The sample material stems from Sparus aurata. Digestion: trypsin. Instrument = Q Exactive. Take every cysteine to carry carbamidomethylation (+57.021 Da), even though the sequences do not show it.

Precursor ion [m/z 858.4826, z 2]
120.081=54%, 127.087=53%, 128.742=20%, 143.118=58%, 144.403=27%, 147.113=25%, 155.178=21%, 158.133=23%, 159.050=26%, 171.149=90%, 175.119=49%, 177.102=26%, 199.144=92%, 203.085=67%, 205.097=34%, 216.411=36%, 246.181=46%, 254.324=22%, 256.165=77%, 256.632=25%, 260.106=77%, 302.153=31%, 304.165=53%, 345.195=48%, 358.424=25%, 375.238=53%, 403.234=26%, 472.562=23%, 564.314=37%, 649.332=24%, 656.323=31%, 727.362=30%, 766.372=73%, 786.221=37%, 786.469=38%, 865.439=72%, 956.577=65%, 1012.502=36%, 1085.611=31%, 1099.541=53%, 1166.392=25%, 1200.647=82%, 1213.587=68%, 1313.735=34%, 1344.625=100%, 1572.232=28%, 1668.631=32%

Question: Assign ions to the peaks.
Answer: 120.081 immonium F, 147.113 y1, 171.149 a2, 199.144 b2, 246.181 y2, 256.165 b3, 304.165 int VGF, 375.238 a4, 403.234 b4, 786.469 y7, 956.577 y9, 1085.611 y10, 1200.647 y11, 1313.735 y12

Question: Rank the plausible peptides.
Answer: VVGFIDEGIQIALDVK 0.99
Another precursor seems to contribute: AMGIMNSFVSDIFER, charge 2, m/z 858.91; its peaks: 175.119 y1, 203.085 b2, 260.106 b3, 564.314 y4, 766.372 y6, 865.439 y7, 1099.541 y9, 1213.587 y10, 1344.625 y11